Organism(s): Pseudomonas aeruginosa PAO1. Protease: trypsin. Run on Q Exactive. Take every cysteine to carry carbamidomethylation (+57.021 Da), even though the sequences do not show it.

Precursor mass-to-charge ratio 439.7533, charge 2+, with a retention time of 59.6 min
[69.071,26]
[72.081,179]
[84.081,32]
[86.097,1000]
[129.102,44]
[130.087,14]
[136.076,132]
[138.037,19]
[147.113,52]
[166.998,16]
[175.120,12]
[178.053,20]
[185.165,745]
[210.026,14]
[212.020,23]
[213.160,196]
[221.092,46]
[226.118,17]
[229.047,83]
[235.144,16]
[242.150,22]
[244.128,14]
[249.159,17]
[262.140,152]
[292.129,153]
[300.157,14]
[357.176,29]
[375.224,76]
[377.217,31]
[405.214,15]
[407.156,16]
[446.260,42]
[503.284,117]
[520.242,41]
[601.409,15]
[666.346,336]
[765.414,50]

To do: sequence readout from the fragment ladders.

The precursor at m/z 439.7533 with charge 2+ has a neutral mass of 877.492 Da.

y series, C-terminal residue first, counted from water plus a proton (19.018):
y1 147.113: +128.095 = K
y2 262.140: +115.027 = D
y3 375.224: +113.084 = L/I
y4 446.260: +71.036 = A
y5 503.284: +57.024 = G
y6 666.346: +163.062 = Y
y7 765.414: +99.068 = V
From the final y ion to the full peptide (MH+): 113.09 = L/I

Match = IVYGALDK, mass (calc.) = 877.491 Da. The masses do not tell L from I, so that choice is not read from the ladders.

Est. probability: 99%
Fragment annotation: y(1) 147.11, y(2) 262.14, y(3) 375.22, y(4) 446.26, y(5) 503.28, y(6) 666.35, y(7) 765.41, b(2) 213.16, y(1)-H2O 129.10, y(1)-NH3 130.09, y(2)-H2O 244.13, a(2) 185.17, internal YG 221.09, internal GAL 242.15, internal YGA 292.13, internal ALD 300.16, internal GALD 357.18, internal YGAL 405.21, Imm-V 72.08, Imm-K-NH3 84.08, Imm-L/I 86.10, Imm-Y 136.08